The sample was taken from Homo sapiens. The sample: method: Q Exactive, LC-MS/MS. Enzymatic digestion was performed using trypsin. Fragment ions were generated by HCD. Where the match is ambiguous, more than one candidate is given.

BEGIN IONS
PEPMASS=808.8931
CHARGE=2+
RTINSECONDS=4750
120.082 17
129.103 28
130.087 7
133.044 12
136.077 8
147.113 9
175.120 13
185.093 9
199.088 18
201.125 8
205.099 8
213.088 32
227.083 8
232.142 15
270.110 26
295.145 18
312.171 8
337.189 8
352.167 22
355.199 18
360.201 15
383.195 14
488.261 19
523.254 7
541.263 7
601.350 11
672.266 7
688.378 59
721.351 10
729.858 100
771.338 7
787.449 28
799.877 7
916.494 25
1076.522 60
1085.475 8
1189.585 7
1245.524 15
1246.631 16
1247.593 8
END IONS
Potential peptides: {"ASPDGLC(cam)Q(deam)VSLQQGR": "99%"}
Chemical formula: C65H109N21O25S; Precursor error: +5.7 ppm; Explained intensity: 68%; Cleavages seen: 11 of 14; Precursor neutral mass: 1615.772 Da; Order taken from the database: A1-S2, P3-D4, G5-L6
Labelled peaks:
133.04: imm(C(cam))
175.12: y1
185.09: int. SP
201.13: int. SL
213.09: int. PD
232.14: y2
270.11: int. PDG
360.20: y3
383.20: int. PDGL
488.26: y4
523.25: b6-H2O
541.26: b6
601.35: y5
672.27: int. PDGLC(cam)Q(deam)
688.38: y6
721.35: y13-NH3++
729.86: y13++
787.45: y7
916.49: y8
1076.52: y9
1246.63: y11